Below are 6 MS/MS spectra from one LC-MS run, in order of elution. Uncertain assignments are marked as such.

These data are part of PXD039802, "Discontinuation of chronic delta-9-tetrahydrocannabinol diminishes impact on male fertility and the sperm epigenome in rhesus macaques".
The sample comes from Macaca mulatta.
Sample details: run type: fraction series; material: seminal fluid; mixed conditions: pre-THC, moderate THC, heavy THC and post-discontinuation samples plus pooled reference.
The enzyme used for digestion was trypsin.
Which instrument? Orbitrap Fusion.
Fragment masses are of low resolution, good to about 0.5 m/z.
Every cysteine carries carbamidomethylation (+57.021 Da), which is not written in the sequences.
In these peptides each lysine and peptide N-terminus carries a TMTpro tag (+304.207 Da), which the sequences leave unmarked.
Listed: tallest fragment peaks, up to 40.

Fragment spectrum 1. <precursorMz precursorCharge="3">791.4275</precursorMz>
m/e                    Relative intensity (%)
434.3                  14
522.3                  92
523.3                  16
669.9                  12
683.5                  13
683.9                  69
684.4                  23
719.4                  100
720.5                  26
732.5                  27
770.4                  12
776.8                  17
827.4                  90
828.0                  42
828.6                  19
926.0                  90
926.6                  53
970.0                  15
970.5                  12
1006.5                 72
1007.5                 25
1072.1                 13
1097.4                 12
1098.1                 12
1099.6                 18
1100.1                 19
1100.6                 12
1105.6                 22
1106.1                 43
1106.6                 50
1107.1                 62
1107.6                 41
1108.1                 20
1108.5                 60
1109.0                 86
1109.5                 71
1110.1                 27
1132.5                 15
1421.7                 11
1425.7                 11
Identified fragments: 522.3 y4, 1006.5 y9, 776.8 y11(2+), 827.4 y12(2+), 970.0 y15(2+), 434.3 b1, 719.4 b4, 683.9 b7(2+), 732.5 b8(2+), 926.0 b12(2+), 1100.1 b15(2+), 1421.7 y10-17, 523.3 y4 13C, 720.5 b4 13C, 1007.5 y9 13C
Peptide matches:
1. EIGDTNKPGNTDFSIR, probability 0.90
Explained intensity: 47%; Order not fixed by the main ion series: I2-D4, N6-K7, G9-D12, F13-I15

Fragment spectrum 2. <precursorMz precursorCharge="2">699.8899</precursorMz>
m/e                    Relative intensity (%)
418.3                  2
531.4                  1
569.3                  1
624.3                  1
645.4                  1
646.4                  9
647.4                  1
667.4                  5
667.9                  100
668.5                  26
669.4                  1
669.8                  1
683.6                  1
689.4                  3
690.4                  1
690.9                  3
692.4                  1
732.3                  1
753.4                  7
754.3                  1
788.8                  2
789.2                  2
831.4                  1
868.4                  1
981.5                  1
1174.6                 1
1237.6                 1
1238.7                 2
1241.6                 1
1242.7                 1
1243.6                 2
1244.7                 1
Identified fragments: 753.4 y7, 646.4 b3, 690.9 prec-18(2+), 647.4 b3 13C, 754.3 y7 13C
Peptide matches:
1. LIDM[Oxidation]GVAGFR, probability 0.90
Explained intensity: 11%; Order not fixed by the main ion series: L1-D3, M4-R10

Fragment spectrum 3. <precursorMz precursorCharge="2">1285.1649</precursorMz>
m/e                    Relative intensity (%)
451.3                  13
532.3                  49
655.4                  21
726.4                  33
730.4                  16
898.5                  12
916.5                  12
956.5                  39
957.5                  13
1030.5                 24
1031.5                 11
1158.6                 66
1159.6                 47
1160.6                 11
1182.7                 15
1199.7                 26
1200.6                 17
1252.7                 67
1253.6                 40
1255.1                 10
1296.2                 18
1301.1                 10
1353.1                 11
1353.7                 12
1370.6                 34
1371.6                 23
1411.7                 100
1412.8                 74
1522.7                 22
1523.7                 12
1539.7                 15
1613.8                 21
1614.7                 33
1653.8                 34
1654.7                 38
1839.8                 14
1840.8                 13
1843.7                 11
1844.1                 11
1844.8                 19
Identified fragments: 451.3 y1, 655.4 y3, 726.4 y4, 956.5 y6, 1199.7 y8, 1411.7 y10, 1539.7 y11, 1653.8 y12, 1839.8 y13, 532.3 b2, 730.4 b4, 916.5 b5, 1030.5 b6, 1158.6 b7, 1370.6 b9, 1613.8 b11, 1843.7 b13, 1522.7 y11-17, 898.5 b5-18, 1353.7 b9-17, 957.5 y6 13C, 1031.5 b6 13C, 1159.6 b7 13C, 1200.6 y8 13C, 1371.6 b9 13C, 1412.8 y10 13C, 1523.7 y11-17 13C, 1654.7 y12 13C, 1840.8 y13 13C
Peptide matches:
1. LNPTWNQPDQDTEAGFK, probability 0.99
Explained intensity: 77%; Order not fixed by the main ion series: L1-N2, P3-T4, P8-D9, Q10-D11, T12-E13, G15-F16

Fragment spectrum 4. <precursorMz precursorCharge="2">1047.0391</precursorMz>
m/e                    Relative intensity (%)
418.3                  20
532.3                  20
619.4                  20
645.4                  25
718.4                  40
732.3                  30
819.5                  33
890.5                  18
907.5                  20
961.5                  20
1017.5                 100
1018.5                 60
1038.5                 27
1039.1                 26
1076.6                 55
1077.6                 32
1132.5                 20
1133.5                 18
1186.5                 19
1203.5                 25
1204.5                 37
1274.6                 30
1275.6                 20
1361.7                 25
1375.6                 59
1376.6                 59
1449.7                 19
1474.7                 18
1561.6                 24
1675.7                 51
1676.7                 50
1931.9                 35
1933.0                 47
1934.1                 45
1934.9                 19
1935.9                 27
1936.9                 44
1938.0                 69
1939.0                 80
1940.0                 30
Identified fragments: 532.3 y4, 645.4 y5, 1186.5 y10, 907.5 b6, 1561.6 b12, 890.5 b6-17
Peptide matches:
1. YLGPGDDSSHDLMLLR, probability 0.55

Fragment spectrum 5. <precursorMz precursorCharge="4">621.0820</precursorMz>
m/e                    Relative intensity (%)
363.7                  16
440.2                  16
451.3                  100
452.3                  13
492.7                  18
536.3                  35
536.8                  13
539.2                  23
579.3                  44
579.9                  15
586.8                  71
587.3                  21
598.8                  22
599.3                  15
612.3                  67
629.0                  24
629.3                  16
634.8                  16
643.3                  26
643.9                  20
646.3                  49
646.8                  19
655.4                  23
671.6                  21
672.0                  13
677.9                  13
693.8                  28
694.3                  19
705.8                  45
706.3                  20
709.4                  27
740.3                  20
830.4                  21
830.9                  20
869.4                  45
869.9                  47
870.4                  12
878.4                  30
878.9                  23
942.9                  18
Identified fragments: 451.3 y1, 579.3 y2, 363.7 y3(2+), 492.7 y5(2+), 536.3 y6(2+), 586.8 y7(2+), 643.3 y8(2+), 693.8 y9(2+), 830.4 y12(2+), 709.4 b3, 598.8 b8(2+), 655.4 b9(2+), 705.8 b10(2+), 878.4 b13(2+), 646.3 b9-18(2+), 869.4 b13-18(2+)
Peptide matches:
1. FQELGSETLTSEEFQK, probability 0.99
Explained intensity: 54%; Order not fixed by the main ion series: F1-E3, G5-E7

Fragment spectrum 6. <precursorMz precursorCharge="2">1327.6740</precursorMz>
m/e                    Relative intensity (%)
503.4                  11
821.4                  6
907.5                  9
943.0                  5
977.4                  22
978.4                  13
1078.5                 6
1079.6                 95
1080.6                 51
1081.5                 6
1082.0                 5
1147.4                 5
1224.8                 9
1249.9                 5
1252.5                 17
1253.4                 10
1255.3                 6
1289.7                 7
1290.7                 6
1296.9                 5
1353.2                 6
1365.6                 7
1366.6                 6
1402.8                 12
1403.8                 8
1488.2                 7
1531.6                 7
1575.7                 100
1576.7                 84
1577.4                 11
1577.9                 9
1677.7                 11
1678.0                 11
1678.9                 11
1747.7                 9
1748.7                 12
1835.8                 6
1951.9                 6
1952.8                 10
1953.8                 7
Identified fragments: 977.4 y9, 1252.5 y11, 1365.6 y12, 1575.7 y14, 1747.7 y16, 1951.9 y18, 503.4 b2, 907.5 b6, 1079.6 b8, 1289.7 b10, 1402.8 b11, 1677.7 b13, 978.4 y9 13C, 1080.6 b8 13C, 1253.4 y11 13C, 1290.7 b10 13C, 1366.6 y12 13C, 1403.8 b11 13C, 1576.7 y14 13C
Peptide matches:
1. VVISGFGDPLICDNQVSTGDTR, probability 0.90
Explained intensity: 76%; Protein: Agrin (AGRN, A0A1D5QLN8); Protein positions: 91-112; Species: Macaca mulatta; Order not fixed by the main ion series: V1-V2, I3-S4, G5-F6, G7-D8, P9-L10, C12-D13, N14-R22